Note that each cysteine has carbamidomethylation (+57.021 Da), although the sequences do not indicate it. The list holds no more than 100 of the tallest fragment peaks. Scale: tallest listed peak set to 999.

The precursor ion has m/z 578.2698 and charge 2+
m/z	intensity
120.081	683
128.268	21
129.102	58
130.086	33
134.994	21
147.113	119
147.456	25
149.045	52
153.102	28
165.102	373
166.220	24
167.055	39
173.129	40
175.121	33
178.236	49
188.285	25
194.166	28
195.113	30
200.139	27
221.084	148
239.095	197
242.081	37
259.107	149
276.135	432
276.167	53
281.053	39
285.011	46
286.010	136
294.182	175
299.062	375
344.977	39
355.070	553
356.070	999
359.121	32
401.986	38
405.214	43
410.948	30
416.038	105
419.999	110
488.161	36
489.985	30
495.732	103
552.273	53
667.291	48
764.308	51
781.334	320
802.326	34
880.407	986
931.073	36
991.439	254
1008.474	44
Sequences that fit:
1. FQVNDEEFK - 99%
PTMs: none; Formula: C52H74N12O18; Precursor error: +0.6 ppm; From protein: Uncharacterized protein LOC113491835 (LOC113491835, A0A7E5V940); Residues: 91-99; Precursor neutral mass: 1154.525 Da; Residues the ladder does not order: none
Peak assignments: Imm-F (120.081); y1-H2O (129.102); y1-NH3 (130.086); y1 (147.113); b2-NH3 (259.107); b2 (276.135); y2 (294.182); int NDE (359.121); y3-H2O (405.214); int NDEE (488.161); y8-H2O 2+ (495.732); y4 (552.273); y5 (667.291); y6-NH3 (764.308); y6 (781.334); y7 (880.407); y8-NH3 (991.439); y8 (1008.474)

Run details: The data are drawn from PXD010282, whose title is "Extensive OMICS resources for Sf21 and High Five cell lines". The study's record names Spodoptera frugiperda and Trichoplusia ni. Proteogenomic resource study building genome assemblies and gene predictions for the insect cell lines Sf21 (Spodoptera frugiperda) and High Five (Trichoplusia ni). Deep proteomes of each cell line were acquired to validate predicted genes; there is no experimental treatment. Sample conditions: strain: High Five; material: cells; extract: tryptic peptides, high pH reversed-phase prefractionated; method: MaxQuant Andromeda peak list, HCD FTMS. Digestion of the proteins employed trypsin. Fragments with a clear isotope pattern were recalculated as singly charged ions.